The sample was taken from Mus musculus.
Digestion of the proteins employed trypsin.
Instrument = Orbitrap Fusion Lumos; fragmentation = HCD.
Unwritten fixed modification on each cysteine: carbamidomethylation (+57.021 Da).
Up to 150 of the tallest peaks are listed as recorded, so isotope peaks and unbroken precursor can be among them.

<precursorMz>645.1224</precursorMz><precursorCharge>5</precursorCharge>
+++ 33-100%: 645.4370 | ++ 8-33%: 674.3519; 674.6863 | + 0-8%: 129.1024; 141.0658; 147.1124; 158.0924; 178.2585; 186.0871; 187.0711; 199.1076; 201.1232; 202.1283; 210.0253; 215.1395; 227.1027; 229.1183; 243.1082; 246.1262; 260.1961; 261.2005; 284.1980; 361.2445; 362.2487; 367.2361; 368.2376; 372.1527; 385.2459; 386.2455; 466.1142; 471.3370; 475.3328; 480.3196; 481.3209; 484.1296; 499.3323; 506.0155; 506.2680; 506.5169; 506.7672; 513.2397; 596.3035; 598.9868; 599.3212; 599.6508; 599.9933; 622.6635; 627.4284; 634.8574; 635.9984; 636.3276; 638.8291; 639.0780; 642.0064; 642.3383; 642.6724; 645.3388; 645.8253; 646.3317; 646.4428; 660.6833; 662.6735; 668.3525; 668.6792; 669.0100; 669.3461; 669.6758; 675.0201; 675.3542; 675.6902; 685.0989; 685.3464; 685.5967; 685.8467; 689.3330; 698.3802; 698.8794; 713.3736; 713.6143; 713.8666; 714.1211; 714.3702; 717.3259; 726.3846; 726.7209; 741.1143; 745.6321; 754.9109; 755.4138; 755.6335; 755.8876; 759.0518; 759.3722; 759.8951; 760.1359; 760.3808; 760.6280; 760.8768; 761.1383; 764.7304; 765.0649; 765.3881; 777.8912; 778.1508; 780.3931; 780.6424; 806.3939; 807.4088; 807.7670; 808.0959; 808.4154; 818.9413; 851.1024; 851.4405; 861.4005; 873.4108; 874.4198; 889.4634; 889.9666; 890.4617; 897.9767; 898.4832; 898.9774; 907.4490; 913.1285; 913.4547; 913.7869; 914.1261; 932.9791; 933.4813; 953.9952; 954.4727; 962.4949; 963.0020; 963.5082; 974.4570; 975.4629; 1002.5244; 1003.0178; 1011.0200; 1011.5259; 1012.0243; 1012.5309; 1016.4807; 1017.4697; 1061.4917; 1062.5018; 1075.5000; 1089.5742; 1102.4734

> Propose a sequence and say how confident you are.
NAGEIGEMKDGVPEGTQLQAHRNPTYRPR, confident

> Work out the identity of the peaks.
674.3519 y17³⁺, 674.6863 y17³⁺ M+1, 675.0201 y17³⁺ M+2, 1011.5259 y17²⁺ M+1, 158.0924 a2, 599.3212 y15³⁺ M+1, 1011.0200 y17²⁺, 186.0871 b2, 598.9868 y15³⁺, 675.3542 y17³⁺ M+3, 1012.0243 y17²⁺ M+2, 897.9767 y15²⁺, 898.4832 y15²⁺ M+1, 642.3383 y16³⁺ M+1, 765.0649 y20³⁺ M+1, 807.4088 y21³⁺, 698.3802 y11²⁺, 599.6508 y15³⁺ M+2, 642.0064 y16³⁺, 764.7304 y20³⁺, 642.6724 y16³⁺ M+2, 851.1024 y22³⁺, 898.9774 y15²⁺ M+2, 372.1527 b4, 1012.5309 y17²⁺ M+3, 889.4634 y15-NH3²⁺, 913.1285 y24³⁺, 818.9413 y13²⁺, 1016.4807 b28³⁺, 726.7209 y19³⁺ M+1, 962.4949 y16²⁺, 1102.4734 b11, 963.0020 y16²⁺ M+1, 1002.5244 y17-NH3²⁺, 726.3846 y19³⁺, 1003.0178 y17-NH3²⁺ M+1, 754.9109 y12²⁺, 889.9666 y15-NH3²⁺ M+1, 755.4138 y12²⁺ M+1, 953.9952 y16-NH3²⁺, 698.8794 y11²⁺ M+1, 890.4617 y15-NH3²⁺ M+2, 963.5082 y16²⁺ M+2, 243.1082 b3, 851.4405 y22³⁺ M+1
Probable second peptide in the scan: DISTNYYASQK, 2+, precursor 645.30. Ions: 147.1124 y1, 229.1183 b2, 596.3035 y5, 873.4108 y7, 974.4570 y8, 1061.4917 y9